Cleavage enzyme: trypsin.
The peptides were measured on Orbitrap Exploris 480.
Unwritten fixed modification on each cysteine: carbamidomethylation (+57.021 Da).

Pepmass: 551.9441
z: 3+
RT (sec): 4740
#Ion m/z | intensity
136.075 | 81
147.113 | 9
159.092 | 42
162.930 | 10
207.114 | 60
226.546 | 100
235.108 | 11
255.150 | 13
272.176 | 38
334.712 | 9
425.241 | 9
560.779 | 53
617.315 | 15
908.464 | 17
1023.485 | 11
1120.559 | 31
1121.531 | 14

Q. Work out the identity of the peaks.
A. 147.113 = y1 +K, 908.464 = y7, 1023.485 = y8 +D, 1120.559 = y9 +P, 560.779 = y9++, 617.315 = y10++ +L, 235.108 = b2 +AY, 207.114 = a2, 136.075 = immonium Y, 159.092 = immonium W

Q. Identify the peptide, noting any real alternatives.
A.
1. AYWLPDFEKEIDK (0.99)

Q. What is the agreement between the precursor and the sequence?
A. Error +1.1 ppm vs. calculated m/z 551.9435.

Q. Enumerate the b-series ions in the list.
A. b2.

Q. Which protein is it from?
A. Peptide/nickel transport system substrate-binding protein (SAMN02745226_00411, A0A1M7S0N2), residues 496 to 508.